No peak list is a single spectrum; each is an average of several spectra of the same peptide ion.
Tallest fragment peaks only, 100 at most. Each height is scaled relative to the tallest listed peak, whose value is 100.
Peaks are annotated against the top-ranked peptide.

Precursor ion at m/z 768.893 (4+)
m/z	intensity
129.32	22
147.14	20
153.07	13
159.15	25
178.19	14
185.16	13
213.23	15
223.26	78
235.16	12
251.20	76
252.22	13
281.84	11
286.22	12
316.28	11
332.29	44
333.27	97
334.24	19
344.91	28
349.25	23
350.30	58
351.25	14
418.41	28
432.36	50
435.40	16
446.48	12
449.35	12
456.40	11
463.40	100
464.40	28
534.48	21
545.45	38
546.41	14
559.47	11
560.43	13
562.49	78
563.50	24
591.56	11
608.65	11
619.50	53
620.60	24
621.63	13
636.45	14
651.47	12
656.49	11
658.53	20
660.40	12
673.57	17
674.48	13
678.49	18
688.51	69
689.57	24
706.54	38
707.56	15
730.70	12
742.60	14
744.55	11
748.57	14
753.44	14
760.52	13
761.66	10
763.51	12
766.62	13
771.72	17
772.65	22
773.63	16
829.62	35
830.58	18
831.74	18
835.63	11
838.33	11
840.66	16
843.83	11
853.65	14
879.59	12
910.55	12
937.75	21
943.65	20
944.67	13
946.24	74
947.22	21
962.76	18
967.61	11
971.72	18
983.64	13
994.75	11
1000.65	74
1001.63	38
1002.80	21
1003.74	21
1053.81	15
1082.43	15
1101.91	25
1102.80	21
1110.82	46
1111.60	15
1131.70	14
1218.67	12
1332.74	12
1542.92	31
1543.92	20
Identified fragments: {"y1 +K": 147.14, "y2 +W": 333.27, "y3 +V": 432.36, "y4 +L": 545.45, "y5 +I": 658.53, "y6 +N": 772.65, "y7 +G": 829.62, "y8 +N": 943.65, "y9 +G": 1000.65, "y10 +M": 1131.70, "y11 +S": 1218.67, "y12 +N": 1332.74, "y14 +PL": 1542.92, "y15++ +H": 840.66, "y17++ +PN": 946.24, "y19++ +TN": 1053.81, "y20++ +G": 1082.43, "y21++ +G": 1110.82, "b2 +HI": 251.20, "b3 +V": 350.30, "b4 +L": 463.40, "b5 +V": 562.49, "b5++": 281.84, "b6 +G": 619.50, "b7 +S": 706.54, "b8 +M[+15.9949]": 853.65, "b9 +G": 910.55, "b10 +G": 967.61, "b19++": 971.72, "y2-NH3": 316.28, "y9-NH3": 983.64, "b3-H2O": 332.29, "b19-H2O++": 962.76, "a2": 223.26, "a4": 435.40, "a5": 534.48, "a7": 678.49, "b7-H2O or b14-H2O++": 688.51, "immonium W": 159.15, "b3 iso1": 351.25, "b4 iso1": 464.40, "y4 iso1": 546.41, "b5 iso1": 563.50, "b6 iso1": 620.60, "b7 iso1": 707.56, "y7 iso1": 830.58, "y8 iso1": 944.67, "y9 iso1": 1001.63, "y14 iso1": 1543.92}
ID: HIVLVGSM[+15.9949]GGTNPNHPLNSMGNGNILVWK, very high
Chemical formula: C134H214N40O39S2
Stretches of unproven order: H1-I2, T11-N12, P13-N14, P16-L17

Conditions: The sample was prepared from Zea mays. Peptides were fragmented with HCD. Fragment masses are of low resolution, good to about 0.5 m/z.